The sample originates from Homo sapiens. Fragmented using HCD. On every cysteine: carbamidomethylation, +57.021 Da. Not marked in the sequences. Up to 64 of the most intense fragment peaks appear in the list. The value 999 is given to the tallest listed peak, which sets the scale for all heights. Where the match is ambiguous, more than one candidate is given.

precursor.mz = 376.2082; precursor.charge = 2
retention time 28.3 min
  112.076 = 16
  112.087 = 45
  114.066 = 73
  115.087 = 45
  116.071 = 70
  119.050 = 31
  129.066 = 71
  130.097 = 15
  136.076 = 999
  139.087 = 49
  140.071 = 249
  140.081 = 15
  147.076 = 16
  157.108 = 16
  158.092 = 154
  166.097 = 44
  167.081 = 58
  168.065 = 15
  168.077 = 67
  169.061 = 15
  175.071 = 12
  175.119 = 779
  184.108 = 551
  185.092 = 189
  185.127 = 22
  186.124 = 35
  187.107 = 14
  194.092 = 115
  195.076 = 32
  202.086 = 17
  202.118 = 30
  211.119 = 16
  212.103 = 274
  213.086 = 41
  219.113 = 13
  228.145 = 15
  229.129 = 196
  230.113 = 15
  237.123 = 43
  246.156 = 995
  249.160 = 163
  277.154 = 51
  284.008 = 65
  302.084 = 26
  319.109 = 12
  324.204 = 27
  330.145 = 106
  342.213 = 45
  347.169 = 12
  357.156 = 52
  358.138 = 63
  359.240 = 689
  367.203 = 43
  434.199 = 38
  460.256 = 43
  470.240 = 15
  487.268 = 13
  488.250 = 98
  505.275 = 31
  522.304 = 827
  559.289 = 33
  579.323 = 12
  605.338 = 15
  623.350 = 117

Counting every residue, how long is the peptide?
Peptide length = 6 residues.

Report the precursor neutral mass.
A neutral mass of 750.402 Da follows from (m/z − 1.00728) × 2.

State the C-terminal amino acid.
Arginine [R].

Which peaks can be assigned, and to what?
175.119 (y1), 246.156 (y2), 359.240 (y3), 522.304 (y4), 623.350 (y5), 230.113 (b2), 157.108 (y1-18), 158.092 (y1-17), 228.145 (y2-18), 229.129 (y2-17), 342.213 (y3-17), 505.275 (y4-17), 605.338 (y5-18), 212.103 (b2-18), 213.086 (b2-17), 488.250 (b4-18), 559.289 (b5-18), 202.118 (a2), 367.203 (p-18(2+)), 185.127 (int(LA)), 249.160 (int(YL-28)), 277.154 (int(YL)), 112.087 (immonium R-17), 136.076 (immonium Y)

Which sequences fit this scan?
QTYLAR, probability 0.99

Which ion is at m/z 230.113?
The peak at m/z 230.113 comes from b2, that is, the first 2 residues (QT), charge 1+.

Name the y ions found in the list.
y1, y2, y3, y4 and y5.

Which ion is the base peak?
mz=136.076; ion=immonium Y; description=the immonium ion of tyrosine